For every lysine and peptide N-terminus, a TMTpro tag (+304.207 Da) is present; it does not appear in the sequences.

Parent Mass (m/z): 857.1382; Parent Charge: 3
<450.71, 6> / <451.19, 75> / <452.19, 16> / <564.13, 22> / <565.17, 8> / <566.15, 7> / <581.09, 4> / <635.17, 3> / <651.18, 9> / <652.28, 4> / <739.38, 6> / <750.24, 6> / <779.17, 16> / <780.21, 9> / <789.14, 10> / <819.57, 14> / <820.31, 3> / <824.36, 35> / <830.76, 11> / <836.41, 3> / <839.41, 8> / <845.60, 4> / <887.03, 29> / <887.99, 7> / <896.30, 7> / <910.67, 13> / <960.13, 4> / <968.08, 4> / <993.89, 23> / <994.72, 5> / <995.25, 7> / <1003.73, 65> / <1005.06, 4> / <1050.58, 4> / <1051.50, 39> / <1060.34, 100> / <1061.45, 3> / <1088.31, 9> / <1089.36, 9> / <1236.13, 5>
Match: QAGFAPLVSTEGEDLDAIK
Probability: 90%
PTMs: only the fixed ones
Theoretical neutral mass: 2568.3932 Da
Error: -0.2 ppm
Intensity explained: 53%
Assigned peaks:
y1	451.19
b17²⁺	1003.73
b18-H2O²⁺ or b18-NH3²⁺	1051.50
y14-H2O²⁺	887.03
y2	564.13
y1 13C	452.19
b5	779.17
b15²⁺	910.67
y7-H2O	1089.36
b8	1088.31
b5 13C	780.21
y2 13C	565.17
y4	750.24
b16²⁺	968.08
y16²⁺	1005.06
y3	635.17

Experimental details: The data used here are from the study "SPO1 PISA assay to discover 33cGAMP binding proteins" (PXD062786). The material is from Bacillus phage SPO1. Infected lysate plus ligand (200 µM) heated 48–58 °C; soluble fraction reduced, alkylated, precipitated, trypsin/LysC digested, TMTpro 16-plex labelled, pooled, high-pH fractionated (6); Orbitrap Eclipse with FAIMS, 180-min nanoLC, SPS-MS3 quantification. Recorded for this sample: material: phage-infected cell lysate; extract: soluble protein after heat treatment (PISA); multiplexed conditions: buffer control, 3′3′-cGAMP 200 µM, 3′3′-cGG 200 µM; heat gradient 48–58 °C. Proteolytic enzyme: trypsin. Tandem mass spectra were obtained on Orbitrap Eclipse by means of CID fragmentation. The fragment scans are low resolution (about ±0.5 m/z).